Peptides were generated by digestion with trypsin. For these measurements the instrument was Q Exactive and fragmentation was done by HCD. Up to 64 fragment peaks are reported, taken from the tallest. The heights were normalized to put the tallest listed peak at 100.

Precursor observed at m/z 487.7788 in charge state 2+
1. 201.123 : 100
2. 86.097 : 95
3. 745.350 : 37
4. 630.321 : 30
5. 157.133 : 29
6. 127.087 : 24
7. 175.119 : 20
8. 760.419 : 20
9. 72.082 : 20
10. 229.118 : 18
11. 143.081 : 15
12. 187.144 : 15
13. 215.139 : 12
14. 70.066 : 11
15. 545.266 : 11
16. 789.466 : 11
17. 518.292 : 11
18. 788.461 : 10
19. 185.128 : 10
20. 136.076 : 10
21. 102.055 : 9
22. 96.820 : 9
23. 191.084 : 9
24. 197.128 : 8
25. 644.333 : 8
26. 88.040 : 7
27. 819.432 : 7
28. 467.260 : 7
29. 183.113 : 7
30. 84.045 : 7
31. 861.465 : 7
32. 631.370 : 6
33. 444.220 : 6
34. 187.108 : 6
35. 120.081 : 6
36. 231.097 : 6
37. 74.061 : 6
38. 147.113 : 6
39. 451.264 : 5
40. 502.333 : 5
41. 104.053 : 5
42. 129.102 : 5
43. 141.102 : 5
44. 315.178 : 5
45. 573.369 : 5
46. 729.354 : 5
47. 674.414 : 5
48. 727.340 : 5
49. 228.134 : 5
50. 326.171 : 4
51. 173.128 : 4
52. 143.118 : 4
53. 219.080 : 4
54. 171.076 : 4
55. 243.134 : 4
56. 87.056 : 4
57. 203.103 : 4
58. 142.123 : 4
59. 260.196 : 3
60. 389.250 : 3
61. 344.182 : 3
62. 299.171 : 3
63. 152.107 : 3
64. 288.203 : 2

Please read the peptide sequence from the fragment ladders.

A neutral mass of 973.543 Da follows from the precursor at m/z 487.7788 with charge 2+.

From the C-terminus, the y series, with water plus one proton (19.018) as its origin:
y1 175.119: +156.101 = R
y(n) 518.292: +343.173 = a gap, left open
y(n) 631.370: +113.078 = L/I
y(n) 760.419: +129.049 = E
y(n) 861.465: +101.046 = T
Delta mass, final y ion to intact peptide (MH+): 113.09 = L/I

b fragments, read from the N-terminus, starting with one proton (1.007):
b2 215.139: +214.132 = a gap that could be L/I + T
b3 344.182: +129.043 = E

Result: LTEL[343.173]R, incomplete where a mass is shown. Leu and Ile weigh the same, so both are written L.

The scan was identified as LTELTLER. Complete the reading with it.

- TLE: calculated 343.174, observed 343.173
Total: 973.544 Da calculated, 973.543 Da from the precursor.

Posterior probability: 98%
Assigned peaks: {"86.097": "imm. L/I", "175.119": "y(1)", "760.419": "y(6)", "187.144": "a(2)", "215.139": "b(2)", "518.292": "y(4)", "102.055": "imm. E", "197.128": "b(2)-H2O", "84.045": "imm. E-H2O", "861.465": "y(7)", "631.370": "y(5)", "74.061": "imm. T", "326.171": "b(3)-H2O", "344.182": "b(3)"}